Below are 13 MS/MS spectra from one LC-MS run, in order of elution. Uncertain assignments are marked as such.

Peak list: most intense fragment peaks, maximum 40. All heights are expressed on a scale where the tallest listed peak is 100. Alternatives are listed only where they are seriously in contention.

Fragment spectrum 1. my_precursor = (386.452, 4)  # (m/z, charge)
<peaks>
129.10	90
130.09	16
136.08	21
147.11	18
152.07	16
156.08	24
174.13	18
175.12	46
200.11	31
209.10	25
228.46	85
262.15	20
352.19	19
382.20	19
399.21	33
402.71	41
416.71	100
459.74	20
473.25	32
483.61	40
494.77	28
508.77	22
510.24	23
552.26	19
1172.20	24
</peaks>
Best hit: RFRDAGELAQHSR
Certainty: 99%
From protein: Zinc finger protein 581 (ZNF581, Q9P0T4); Species: Homo sapiens
Peak annotations: 175.12: y1; 200.11: y3^2; 262.15: y2; 352.19: b6^2; 382.20: b10^3; 399.21: y3; 416.71: b7^2; 473.25: b8^2; 508.77: b9^2; 510.24: y4-NH3

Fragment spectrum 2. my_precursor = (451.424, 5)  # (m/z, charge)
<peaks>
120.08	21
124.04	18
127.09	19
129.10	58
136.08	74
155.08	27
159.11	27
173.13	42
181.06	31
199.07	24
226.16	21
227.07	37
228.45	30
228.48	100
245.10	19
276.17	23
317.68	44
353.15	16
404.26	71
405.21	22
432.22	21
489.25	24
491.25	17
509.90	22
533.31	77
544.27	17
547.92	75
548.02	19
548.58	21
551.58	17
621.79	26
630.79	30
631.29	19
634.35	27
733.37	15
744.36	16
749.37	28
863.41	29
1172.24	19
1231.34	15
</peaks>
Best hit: QDGPM[Oxidation]PKPHSVSLNDTETRK
Certainty: 90%
From protein: Vesicle-associated membrane protein-associated protein A (VAPA, Q9P0L0); Species: Homo sapiens
Peak annotations: 129.10: y1-H2O; 227.07: b2-NH3; 317.68: y5^2; 404.26: y3; 432.22: y7^2; 533.31: y4; 630.79: b12-NH3^2; 634.35: y5; 733.37: y13-H2O^2; 744.36: b14-NH3^2; 749.37: y6; 863.41: y7

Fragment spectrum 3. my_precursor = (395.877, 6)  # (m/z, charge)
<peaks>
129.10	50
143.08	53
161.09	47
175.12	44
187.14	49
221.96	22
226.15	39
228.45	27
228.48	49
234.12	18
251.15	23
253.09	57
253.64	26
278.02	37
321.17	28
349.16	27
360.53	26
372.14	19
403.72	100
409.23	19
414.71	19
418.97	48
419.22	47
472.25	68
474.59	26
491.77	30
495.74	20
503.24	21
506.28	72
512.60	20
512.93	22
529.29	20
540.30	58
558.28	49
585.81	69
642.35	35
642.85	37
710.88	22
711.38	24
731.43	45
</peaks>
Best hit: MPGGPKPGGGPGLSTPGGHPKPPHR
Certainty: 90%
From protein: Splicing factor, proline- and glutamine-rich (SFPQ, P23246); Species: Homo sapiens
Peak annotations: 175.12: y1; 253.64: y4^2; 349.16: internal-PGGH; 360.53: y10^3; 409.23: y3; 491.77: y9^2; 495.74: b12^2; 506.28: y4; 540.30: y10^2; 710.88: y14-NH3^2; 731.43: y6

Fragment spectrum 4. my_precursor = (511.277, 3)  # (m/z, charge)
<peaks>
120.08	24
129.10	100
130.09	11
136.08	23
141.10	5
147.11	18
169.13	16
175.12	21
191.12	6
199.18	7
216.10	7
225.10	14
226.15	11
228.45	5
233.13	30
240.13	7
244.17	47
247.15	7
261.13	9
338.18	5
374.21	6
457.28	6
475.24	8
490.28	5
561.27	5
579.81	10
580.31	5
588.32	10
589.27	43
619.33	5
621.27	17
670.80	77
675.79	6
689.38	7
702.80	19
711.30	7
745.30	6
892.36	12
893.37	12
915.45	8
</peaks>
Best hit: M[Oxidation]LLSQNESQKIPK
Certainty: 90%
From protein: UPF0711 protein C18orf21 (C18orf21, Q32NC0); Species: Homo sapiens
Peak annotations: 129.10: y1-H2O; 130.09: y1-NH3; 147.11: y1; 226.15: y2-H2O; 233.13: a2; 244.17: y2; 261.13: b2; 374.21: b3; 457.28: internal-SQKI; 579.81: y10^2

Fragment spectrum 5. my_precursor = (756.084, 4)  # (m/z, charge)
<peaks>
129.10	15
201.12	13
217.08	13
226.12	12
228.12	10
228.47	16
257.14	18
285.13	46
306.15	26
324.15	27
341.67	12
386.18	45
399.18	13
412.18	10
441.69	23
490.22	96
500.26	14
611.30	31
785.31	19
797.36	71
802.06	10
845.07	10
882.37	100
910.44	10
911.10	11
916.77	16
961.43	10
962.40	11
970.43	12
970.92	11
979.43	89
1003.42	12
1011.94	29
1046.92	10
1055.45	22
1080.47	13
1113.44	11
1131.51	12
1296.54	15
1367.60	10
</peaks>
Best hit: HFTPQADLSSTSQDHASETPPTCPHCAR
Certainty: 90%
From protein: Zinc finger protein 398 (ZNF398, Q8TD17); Species: Homo sapiens
Peak annotations: 257.14: a2; 285.13: b2; 306.15: b5^2; 341.67: b6^2; 386.18: b3; 399.18: b7^2; 412.18: internal-PQAD; 611.30: b5; 797.36: b7; 910.44: b8; 961.43: b18-H2O^2; 970.43: b18^2; 1011.94: b19-H2O^2

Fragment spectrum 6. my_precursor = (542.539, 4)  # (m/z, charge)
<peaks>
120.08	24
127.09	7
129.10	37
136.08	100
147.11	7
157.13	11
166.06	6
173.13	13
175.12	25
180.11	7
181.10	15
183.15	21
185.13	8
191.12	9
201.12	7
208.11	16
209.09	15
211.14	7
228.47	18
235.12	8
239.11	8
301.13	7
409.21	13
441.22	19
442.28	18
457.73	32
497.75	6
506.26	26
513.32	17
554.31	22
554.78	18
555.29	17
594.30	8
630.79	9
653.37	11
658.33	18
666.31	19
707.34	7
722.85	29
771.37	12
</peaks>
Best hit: AGPPGAHRSPATSAGPELAGLPR
Certainty: 90%
From protein: RNA-binding protein MEX3A (MEX3A, A1L020); Species: Homo sapiens
Peak annotations: 175.12: y1; 208.11: b3-H2O; 442.28: y4; 513.32: y5; 594.30: b13^2; 658.33: b15^2; 771.37: b17^2

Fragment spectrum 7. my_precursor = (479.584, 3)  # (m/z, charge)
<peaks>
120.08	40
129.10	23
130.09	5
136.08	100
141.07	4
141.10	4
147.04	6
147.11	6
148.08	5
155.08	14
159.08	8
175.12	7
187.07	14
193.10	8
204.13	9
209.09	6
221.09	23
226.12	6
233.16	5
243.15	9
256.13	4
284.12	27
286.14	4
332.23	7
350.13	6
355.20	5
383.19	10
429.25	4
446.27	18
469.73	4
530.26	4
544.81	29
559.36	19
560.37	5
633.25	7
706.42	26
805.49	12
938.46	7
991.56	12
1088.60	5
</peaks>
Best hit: ASQLVDVEKEYR
Certainty: 90%
From protein: DNA excision repair protein ERCC-6 (ERCC6, Q03468); Species: Homo sapiens
Peak annotations: 136.08: immonium Y; 141.07: b2-H2O; 159.08: b2; 175.12: y1; 383.19: b4-NH3; 469.73: y7^2; 938.46: y7

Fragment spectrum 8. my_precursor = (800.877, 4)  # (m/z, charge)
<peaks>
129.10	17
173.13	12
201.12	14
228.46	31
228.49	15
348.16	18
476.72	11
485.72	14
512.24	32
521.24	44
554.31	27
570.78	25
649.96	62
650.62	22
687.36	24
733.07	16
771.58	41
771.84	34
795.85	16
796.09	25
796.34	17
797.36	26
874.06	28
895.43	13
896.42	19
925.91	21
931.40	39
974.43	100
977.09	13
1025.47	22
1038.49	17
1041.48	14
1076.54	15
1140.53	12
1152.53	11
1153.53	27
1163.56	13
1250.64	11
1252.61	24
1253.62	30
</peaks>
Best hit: AHREM[Oxidation]LESAVLPPEDMSQSGPSGSHPQGPR
Certainty: 90%
From protein: Ribosomal RNA processing protein 1 homolog B (RRP1B, Q14684); Species: Homo sapiens
Peak annotations: 476.72: b8-H2O^2; 485.72: b8^2; 512.24: b9-H2O^2; 521.24: b9^2; 554.31: y5; 570.78: b10^2; 649.96: y19^3; 925.91: y18^2; 974.43: y19^2; 1041.48: b9; 1076.54: y11; 1140.53: b10; 1163.56: y12; 1253.62: b11

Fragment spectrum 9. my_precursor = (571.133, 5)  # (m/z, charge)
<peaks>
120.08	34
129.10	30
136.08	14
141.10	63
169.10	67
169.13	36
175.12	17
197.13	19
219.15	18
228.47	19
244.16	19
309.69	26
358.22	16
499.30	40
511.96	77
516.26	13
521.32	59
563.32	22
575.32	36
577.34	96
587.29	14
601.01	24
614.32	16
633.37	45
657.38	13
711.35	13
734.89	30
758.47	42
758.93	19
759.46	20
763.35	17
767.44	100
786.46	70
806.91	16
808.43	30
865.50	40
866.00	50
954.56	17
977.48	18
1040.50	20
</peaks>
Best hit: RPLPGPPAPAPAPVPAARPPPPAPGPRPR
Certainty: 90%
From protein: Tigger transposable element-derived protein 5 (TIGD5, Q53EQ6); Species: Homo sapiens
Peak annotations: 141.10: internal-PA-CO; 169.10: internal-PA; 169.13: internal-PV-CO; 175.12: y1; 197.13: internal-PV; 309.69: b6^2; 358.22: b7^2; 511.96: y15^3; 521.32: b5; 577.34: y17^3; 601.01: y18^3; 633.37: y19^3; 758.47: a8; 758.93: y15-NH3^2; 767.44: y15^2; 786.46: b8; 865.50: y17^2; 866.00: y17^2 M+1; 954.56: b10

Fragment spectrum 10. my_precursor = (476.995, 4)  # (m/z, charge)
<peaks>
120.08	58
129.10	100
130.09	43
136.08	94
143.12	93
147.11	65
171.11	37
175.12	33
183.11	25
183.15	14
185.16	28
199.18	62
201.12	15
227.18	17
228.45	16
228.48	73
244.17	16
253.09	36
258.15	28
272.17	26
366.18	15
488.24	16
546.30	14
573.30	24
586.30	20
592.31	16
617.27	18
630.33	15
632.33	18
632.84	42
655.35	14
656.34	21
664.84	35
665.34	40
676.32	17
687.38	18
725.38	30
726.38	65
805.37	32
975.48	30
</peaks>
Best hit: LDHTQQNFYRDVLQK
Certainty: 60%
Peak annotations: 120.08: immonium F; 129.10: y1-H2O; 130.09: y1-NH3; 136.08: immonium Y; 147.11: y1; 201.12: a2; 244.17: y4^2; 258.15: y2-NH3; 366.18: b3

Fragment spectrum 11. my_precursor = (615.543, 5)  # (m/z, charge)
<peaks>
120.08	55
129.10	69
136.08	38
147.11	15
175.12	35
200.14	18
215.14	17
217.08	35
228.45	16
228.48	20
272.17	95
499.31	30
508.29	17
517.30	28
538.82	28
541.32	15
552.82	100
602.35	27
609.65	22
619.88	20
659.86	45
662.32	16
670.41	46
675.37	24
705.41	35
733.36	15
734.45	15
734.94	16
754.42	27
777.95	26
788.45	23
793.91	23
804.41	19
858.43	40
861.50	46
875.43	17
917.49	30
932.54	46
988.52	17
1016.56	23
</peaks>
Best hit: RGRPPSIAPTAVDSNSQTLQPITLELRR
Certainty: 90%
From protein: PHD finger protein 20 (PHF20, Q9BVI0); Species: Homo sapiens
Peak annotations: 175.12: y1; 499.31: y8^2; 508.29: b10-H2O^2; 517.30: b10^2; 552.82: b11^2; 602.35: b12^2; 619.88: y10^2; 659.86: b13^2; 670.41: y11^2; 777.95: y13^2; 932.54: b9; 1016.56: b10-NH3

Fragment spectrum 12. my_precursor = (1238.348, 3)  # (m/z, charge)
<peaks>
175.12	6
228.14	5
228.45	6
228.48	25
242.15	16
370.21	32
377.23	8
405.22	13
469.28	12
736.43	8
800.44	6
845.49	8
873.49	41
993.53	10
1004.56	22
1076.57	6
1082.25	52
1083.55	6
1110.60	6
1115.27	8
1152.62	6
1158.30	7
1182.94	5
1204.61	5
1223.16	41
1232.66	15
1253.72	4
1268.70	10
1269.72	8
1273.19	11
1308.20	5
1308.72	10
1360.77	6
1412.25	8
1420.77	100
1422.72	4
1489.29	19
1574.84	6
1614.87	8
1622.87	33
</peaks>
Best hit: LQQVPGLHPQAVPQPDVALHARPATSTVTGLGLSTR
Certainty: 90%
From protein: Zinc finger protein 362 (ZNF362, Q5T0B9); Species: Homo sapiens
Peak annotations: 175.12: y1; 242.15: b2; 370.21: b3; 405.22: internal-PGLH; 469.28: b4; 736.43: b7; 845.49: a8; 873.49: b8; 1004.56: y10; 1110.60: y22^2; 1115.27: y33^3; 1152.62: b11-NH3; 1223.16: y24^2; 1232.66: precursor-NH3^3; 1268.70: b12; 1308.20: y26^2; 1308.72: y26^2 M+1; 1412.25: y28-NH3^2; 1420.77: y28^2; 1489.29: y29^2; 1622.87: y32^2

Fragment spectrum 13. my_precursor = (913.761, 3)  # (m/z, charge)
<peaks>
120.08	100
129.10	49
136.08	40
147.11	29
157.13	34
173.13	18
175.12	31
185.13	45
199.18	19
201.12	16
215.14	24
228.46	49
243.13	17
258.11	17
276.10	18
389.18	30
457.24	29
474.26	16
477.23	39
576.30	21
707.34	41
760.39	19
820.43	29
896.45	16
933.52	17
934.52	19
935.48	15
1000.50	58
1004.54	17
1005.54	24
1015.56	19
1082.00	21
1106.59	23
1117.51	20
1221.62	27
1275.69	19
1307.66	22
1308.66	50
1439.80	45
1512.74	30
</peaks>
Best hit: EIFTGEEGPESSEFSLSPNLDAQQK
Certainty: 60%
Peak annotations: 120.08: immonium F; 129.10: y1-H2O; 147.11: y1; 215.14: a2; 243.13: b2; 457.24: y8^2; 474.26: y4; 896.45: y8-NH3; 1000.50: y9

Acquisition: Sampled organism(s): Homo sapiens. Nuclear extracts (5 mg) immunoprecipitated with mNeonGreen-Trap magnetic agarose beads, on-bead trypsin/LysC digestion, C18 StageTip desalting; label-free nanoLC-MS/MS on Orbitrap Exploris 480. Sample conditions: strain: HEK-293T; material: nuclear extract; extract: mNeonGreen-Trap immunoprecipitation. Proteolysis was carried out with trypsin. Instrument and fragmentation method: Orbitrap Exploris 480, HCD.